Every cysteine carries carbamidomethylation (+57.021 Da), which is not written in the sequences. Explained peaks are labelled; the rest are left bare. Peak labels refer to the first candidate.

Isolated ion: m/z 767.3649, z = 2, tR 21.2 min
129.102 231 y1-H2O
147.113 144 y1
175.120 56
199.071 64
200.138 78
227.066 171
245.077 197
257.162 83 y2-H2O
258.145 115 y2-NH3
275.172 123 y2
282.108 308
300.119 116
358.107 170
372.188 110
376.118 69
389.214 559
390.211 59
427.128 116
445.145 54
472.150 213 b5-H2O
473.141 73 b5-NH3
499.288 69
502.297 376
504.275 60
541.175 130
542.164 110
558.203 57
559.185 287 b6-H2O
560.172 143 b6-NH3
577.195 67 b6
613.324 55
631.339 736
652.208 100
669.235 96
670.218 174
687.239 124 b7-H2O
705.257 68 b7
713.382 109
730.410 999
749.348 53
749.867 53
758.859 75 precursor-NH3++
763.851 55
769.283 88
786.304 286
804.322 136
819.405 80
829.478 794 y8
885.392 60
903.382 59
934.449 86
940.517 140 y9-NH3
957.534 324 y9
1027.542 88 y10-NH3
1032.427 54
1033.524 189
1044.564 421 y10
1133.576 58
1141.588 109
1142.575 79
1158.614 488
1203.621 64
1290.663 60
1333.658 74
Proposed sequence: MGN[+0.9840]GESQLSSVPAQK
Conf.: 85%
Mass error: +0.8 ppm; Matched intensity: 32%; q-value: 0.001; Source protein: 2'-5'-oligoadenylate synthase 2 (OAS2, P29728); Protein's organism: Homo sapiens; Measured neutral mass: 1532.715 Da

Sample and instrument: Origin (species): Homo sapiens. Conditions of this sample: material: cell lysate affinity pull-down. Enzyme: trypsin. Fragmentation by HCD; spectra measured on Q Exactive Plus.